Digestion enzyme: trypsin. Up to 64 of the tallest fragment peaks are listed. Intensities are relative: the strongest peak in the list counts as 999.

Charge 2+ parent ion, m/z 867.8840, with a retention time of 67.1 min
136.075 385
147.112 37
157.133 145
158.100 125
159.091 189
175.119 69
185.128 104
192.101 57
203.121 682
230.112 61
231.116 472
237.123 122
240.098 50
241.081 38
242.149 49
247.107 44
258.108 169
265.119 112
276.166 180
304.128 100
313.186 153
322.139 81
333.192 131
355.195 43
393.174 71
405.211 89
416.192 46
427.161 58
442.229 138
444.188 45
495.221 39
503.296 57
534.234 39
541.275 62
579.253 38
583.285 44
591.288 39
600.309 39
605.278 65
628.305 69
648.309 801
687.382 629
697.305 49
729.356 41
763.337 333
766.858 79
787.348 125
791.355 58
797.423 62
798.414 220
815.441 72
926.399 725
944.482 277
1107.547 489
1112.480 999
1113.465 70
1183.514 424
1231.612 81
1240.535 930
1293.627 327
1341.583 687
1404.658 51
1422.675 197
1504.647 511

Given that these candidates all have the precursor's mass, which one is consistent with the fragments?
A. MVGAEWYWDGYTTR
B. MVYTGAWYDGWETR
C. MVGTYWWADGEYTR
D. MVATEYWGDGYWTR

Option B. Matched ions (b and y): 4 for A, 14 for B, 5 for C and 4 for D.

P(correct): 0.99
Assigned peaks: y1 = 175.12 | y2 = 276.17 | y3 = 405.21 | y4 = 591.29 | y5 = 648.31 | y6 = 763.34 | y7 = 926.40 | y8 = 1112.48 | y9 = 1183.51 | y10 = 1240.54 | y11 = 1341.58 | y12 = 1504.65 | b2 = 231.12 | b4 = 495.22 | b5-H2O = 534.23 | b6-H2O = 605.28 | b7-H2O = 791.36 | a2 = 203.12 | int TGA = 230.11 | int YT-CO = 237.12 | int YT-H2O = 247.11 | int YT = 265.12 | int YTG-H2O = 304.13 | int YTG = 322.14 | int YTGA = 393.17 | int TGAW = 416.19 | imm(Y) = 136.08 | imm(W) = 159.09
Likely also present: ALQEWYEQPSGLWK (2+, m/z 867.93): y1 = 147.11 | b2 = 185.13 | b3 = 313.19 | y2 = 333.19 | b4 = 442.23 | y4 = 503.30 | b5 = 628.31 | y6 = 687.38 | y7 = 815.44 | y8 = 944.48 | y9 = 1107.55 | y10 = 1293.63 | y11 = 1422.68